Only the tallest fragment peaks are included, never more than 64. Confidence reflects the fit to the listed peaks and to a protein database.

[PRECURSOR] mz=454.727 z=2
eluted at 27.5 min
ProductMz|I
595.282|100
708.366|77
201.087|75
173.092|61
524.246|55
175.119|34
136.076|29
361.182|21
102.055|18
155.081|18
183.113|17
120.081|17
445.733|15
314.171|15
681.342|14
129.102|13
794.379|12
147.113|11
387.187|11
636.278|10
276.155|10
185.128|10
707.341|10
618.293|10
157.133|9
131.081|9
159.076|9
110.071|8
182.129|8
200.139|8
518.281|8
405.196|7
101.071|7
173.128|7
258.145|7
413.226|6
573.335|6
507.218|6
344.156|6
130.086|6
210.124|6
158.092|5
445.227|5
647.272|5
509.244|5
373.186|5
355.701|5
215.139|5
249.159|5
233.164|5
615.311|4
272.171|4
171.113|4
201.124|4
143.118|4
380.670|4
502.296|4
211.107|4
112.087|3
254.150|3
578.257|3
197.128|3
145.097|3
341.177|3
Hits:
- AEIAYGER - confident
Mods: none
Molecular formula: C39H61N11O14
Explained intensity: 60%
Measured neutral mass: 907.439 Da
Labelled peaks:
y1	175.119
y3	361.182
y4	524.246
y5	595.282
y6	708.366
b2	201.087
b3	314.171
y1-NH3	158.092
y3-NH3	344.156
y4-NH3	507.218
y5-NH3	578.257
a2	173.092
int IA-CO	157.133
int IA	185.128
imm(E)	102.055
imm(R-NH3)	112.087
imm(Y)	136.076

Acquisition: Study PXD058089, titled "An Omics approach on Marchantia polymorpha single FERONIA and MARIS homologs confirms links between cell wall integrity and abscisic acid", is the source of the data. Organism: Marchantia polymorpha. Sample details: run type: fraction series; material: thallus with rhizoids; pooled conditions: Tak-1, Tak-2, Mpfer-1, Mpmri-1; extract: strong cation exchange fractionation; fraction: SCX fraction 6. Digestion was done with trypsin. MS/MS on Q Exactive Plus, fragmentation by HCD.